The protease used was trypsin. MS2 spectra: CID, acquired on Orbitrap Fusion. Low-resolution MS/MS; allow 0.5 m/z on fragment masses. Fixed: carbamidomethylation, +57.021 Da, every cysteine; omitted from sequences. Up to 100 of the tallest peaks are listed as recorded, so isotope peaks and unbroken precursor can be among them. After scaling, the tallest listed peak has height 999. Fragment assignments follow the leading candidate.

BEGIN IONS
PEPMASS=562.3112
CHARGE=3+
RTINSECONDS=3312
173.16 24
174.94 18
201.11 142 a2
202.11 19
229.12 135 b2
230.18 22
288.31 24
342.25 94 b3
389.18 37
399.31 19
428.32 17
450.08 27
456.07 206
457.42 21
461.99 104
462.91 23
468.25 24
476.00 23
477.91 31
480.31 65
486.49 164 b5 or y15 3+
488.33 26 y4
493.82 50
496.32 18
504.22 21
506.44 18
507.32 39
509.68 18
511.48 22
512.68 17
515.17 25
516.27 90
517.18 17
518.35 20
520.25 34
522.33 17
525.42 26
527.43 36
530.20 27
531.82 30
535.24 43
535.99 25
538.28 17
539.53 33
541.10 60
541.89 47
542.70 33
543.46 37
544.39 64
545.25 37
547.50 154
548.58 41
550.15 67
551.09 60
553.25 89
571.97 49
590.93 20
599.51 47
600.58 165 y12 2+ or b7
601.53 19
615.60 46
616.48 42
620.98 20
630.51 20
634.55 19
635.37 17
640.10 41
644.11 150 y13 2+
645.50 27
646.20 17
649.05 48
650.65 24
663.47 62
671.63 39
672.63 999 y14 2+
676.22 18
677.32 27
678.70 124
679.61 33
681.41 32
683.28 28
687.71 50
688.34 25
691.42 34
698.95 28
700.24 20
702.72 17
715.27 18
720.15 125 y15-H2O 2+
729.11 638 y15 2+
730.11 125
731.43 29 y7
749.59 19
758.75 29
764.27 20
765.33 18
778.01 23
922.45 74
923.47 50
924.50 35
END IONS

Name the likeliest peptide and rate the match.
* DLLGSGGVRVDGAVVDR, very strong

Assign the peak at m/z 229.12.
Ion b2 is the peak at m/z 229.12: the first 2 residues (DL), charge 1+.

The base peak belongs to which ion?
You are looking at y14 2+ at m/z 672.63, which corresponds to the last 14 residues (GSGGVRVDGAVVDR), charge 2+.

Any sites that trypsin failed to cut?
Missed sites: 1, after R9.

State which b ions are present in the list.
b2 and b3.